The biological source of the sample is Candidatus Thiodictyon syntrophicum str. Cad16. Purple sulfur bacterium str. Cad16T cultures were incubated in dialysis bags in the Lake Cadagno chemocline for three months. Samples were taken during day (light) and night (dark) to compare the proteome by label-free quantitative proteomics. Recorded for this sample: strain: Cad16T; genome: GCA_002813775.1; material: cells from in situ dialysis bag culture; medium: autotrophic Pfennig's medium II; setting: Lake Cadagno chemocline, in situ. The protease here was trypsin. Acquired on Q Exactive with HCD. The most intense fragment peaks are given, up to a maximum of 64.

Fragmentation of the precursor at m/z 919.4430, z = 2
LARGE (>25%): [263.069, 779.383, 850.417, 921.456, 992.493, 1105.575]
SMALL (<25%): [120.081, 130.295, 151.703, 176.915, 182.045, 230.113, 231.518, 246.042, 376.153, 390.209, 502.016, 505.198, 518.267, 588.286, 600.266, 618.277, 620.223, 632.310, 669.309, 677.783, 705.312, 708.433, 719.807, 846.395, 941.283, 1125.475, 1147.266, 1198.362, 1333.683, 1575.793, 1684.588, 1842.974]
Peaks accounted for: 992.493 (y10), 921.456 (y9), 1105.575 (y11), 850.417 (y8), 263.069 (b2), 779.383 (y7), 620.223 (b5), 1333.683 (y13), 376.153 (b3), 632.310 (y6), 846.395 (b7), 518.267 (y5), 390.209 (y3), 669.309 (b6-CH4SO), 120.081 (F immonium), 505.198 (b4)
Interpretation: DM(ox)LEDLLAAAFNGASQR 99%
Mass error: +2.1 ppm | Explained intensity: 79% | Backbone bonds with an ion: 12 of 16 | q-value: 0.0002 | Protein's organism: Candidatus Thiodictyon | Observed mass: 1836.871 Da